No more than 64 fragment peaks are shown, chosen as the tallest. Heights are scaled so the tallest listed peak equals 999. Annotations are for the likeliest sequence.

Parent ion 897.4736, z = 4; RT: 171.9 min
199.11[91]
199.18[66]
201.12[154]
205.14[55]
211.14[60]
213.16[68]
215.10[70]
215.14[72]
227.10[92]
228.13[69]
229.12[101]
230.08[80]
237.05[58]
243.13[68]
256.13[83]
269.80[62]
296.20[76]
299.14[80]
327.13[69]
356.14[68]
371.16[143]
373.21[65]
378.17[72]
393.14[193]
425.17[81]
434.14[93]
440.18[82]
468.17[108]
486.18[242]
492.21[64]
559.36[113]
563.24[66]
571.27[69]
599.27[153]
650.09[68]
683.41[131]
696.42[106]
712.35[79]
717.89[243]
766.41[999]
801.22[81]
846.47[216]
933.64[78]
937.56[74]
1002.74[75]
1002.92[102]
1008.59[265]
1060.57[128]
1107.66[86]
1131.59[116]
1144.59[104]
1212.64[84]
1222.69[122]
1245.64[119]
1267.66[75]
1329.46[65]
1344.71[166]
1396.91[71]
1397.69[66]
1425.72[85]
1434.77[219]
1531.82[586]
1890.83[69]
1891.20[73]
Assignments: y5 559.36, y6 +H 696.42, y8 +QL 937.56, y9 +A 1008.59, y10 +V 1107.66, y11 +D 1222.69, y13 +PD 1434.77, y13²⁺ 717.89, y14 +P 1531.82, y14²⁺ 766.41, b7 683.41, b8 +Y 846.47, b10 +VD 1060.57, b12 +AN 1245.64, b13 +V 1344.71, int TV 201.12, int LP 211.14, int LV 213.16, int VD 215.10, int LGG 228.13, int DL 229.12, int GGD 230.08, int PSA 256.13, int PSAD 371.16, int YVD 378.17, int PPDD 425.17, int PSADD 486.18, int PSADDL 599.27
Call: KLGGDLVYVDANVPSADDLLPPDDVAQLHTVLAR (confidence 0.90)
Modified residues: none
Elemental formula: C159H256N42O52
Cleavages seen: 13 of 33
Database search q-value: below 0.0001
Species: Chlorobaculum tepidum
Observed mass: 3585.865 Da

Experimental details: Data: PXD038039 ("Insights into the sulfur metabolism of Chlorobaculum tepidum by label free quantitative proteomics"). The biological source of the sample is Chlorobaculum tepidum TLS. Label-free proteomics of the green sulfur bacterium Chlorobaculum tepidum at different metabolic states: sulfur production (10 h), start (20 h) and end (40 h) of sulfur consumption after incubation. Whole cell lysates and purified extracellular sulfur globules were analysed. Experimental condition: material: whole cell lysate; time: 20 hours post incubation. enzyme=trypsin. The fragments were produced by HCD.